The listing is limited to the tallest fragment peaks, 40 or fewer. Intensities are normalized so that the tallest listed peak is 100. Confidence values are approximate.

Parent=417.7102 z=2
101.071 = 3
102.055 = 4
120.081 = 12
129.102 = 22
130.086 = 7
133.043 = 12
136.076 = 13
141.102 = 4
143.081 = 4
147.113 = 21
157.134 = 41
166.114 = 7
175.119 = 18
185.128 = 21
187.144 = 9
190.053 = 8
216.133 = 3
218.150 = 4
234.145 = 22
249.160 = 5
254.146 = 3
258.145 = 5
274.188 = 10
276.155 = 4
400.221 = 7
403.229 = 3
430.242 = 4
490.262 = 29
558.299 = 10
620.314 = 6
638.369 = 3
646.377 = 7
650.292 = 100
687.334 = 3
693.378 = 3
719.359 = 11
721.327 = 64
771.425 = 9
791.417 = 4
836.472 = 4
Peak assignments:
m/z 175.12: y1 +R
m/z 274.19: y2 +V
m/z 403.23: y3 +E
m/z 490.26: y4 +S
m/z 650.29: y5 +C[Carbamidomethyl]
m/z 721.33: y6 +A
m/z 185.13: b2 +LA
m/z 157.13: a2
m/z 102.06: E immonium
m/z 133.04: C(cam) immonium
Sequences that fit:
#1 LAC[Carbamidomethyl]SEVR (prob. 99%)
PTMs: carbamidomethylation on C3 | Molecular formula: C33H59N11O12S | Calculated mass: 833.4065 Da | Cleavages seen: 6 of 6 | Measured neutral mass: 833.406 Da | Residues the ladder does not order: none

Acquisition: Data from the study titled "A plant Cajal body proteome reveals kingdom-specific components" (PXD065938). organism=Nicotiana benthamiana. Proteolysis was carried out with trypsin. The peak lists were processed by MaxQuant, which moves fragments of known charge to their 1+ m/z.